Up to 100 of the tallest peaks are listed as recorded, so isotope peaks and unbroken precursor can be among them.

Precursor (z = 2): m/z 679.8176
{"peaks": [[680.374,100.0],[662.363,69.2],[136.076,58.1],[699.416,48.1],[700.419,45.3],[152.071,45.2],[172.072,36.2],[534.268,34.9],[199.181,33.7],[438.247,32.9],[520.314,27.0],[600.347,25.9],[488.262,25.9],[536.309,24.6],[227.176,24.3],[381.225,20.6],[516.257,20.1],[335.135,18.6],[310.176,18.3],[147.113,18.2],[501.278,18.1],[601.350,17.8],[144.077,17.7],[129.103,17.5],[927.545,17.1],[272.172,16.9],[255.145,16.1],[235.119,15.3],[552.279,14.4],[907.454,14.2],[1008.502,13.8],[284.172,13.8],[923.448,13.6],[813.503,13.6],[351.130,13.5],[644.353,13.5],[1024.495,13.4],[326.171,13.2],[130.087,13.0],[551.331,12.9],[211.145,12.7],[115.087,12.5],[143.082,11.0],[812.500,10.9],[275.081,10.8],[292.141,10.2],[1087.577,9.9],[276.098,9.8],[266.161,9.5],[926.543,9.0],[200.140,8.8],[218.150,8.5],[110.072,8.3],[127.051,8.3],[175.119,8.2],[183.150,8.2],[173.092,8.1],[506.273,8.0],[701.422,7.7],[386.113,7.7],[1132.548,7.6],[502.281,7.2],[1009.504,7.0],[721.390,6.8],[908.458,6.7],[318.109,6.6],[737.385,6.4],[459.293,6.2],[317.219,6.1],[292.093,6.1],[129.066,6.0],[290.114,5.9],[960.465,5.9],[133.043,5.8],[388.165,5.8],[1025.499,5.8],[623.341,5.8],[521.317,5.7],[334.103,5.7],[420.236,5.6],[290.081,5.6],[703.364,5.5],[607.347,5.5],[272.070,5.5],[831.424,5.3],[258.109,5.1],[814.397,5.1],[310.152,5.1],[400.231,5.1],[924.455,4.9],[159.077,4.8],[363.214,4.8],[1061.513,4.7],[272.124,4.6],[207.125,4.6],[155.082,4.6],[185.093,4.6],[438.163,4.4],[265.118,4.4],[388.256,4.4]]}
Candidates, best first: {"NGYTGENSP(+15.99)LYK": "leaning"}
Precursor neutral mass: 1357.621 Da
Matched peaks: 147.11 (y1); 310.18 (y2); 536.31 (y4); 623.34 (y5); 737.39 (y6); 923.45 (y8); 1024.50 (y9); 172.07 (b2); 335.14 (b3); 129.10 (y1-H2O); 130.09 (y1-NH3); 318.11 (b3-NH3); 144.08 (a2); 136.08 (Y immonium); 924.46 (y8 iso1); 1025.50 (y9 iso1)

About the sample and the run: Origin (species): Mus musculus. Protease for the digest: trypsin. Fragmentation by HCD; spectra measured on Q Exactive HF.